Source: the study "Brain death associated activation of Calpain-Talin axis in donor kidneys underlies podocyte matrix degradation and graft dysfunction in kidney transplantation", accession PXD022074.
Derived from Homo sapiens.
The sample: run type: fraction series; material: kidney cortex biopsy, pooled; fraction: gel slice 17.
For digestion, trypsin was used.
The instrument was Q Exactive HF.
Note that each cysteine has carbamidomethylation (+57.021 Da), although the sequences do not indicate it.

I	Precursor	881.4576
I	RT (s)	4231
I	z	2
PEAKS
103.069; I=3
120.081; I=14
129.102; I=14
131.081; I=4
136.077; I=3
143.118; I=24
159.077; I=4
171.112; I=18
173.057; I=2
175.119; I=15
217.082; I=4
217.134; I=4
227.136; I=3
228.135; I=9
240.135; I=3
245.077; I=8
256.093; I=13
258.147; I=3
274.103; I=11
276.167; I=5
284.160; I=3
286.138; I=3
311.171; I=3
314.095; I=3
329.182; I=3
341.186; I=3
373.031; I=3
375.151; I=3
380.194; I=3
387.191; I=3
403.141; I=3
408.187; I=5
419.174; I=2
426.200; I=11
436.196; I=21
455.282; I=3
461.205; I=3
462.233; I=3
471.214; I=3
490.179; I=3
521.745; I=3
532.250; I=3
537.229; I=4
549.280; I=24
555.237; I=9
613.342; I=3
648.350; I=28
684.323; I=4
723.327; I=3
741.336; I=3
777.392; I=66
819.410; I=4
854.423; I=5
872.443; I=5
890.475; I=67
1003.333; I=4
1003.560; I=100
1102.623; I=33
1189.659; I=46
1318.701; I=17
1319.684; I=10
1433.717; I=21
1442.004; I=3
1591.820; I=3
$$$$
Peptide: GLGTDESVLIEVLCTR 99%
PTMs: only the fixed ones | Mass error: +1.6 ppm | Cleavages seen: 14 of 15 | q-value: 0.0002 | Measured neutral mass: 1760.901 Da
Interpreted peaks:
- internal GT-CO, 131.081
- a2, 143.118
- internal GT, 159.077
- b2, 171.112
- y1, 175.119
- internal TD, 217.082
- b3, 228.135
- internal DE, 245.077
- internal GTD-H2O, 256.093
- internal GTD, 274.103
- y2, 276.167
- b4-H2O, 311.171
- b4, 329.182
- y3-NH3, 419.174
- b5-H2O, 426.200
- y3, 436.196
- y4-NH3, 532.250
- y4, 549.280
- b6-H2O, 555.237
- y5, 648.350
- b8-H2O, 741.336
- y6, 777.392
- b9-H2O, 854.423
- b9, 872.443
- y7, 890.475
- y8, 1003.560
- y9, 1102.623
- y10, 1189.659
- y11, 1318.701
- y12, 1433.717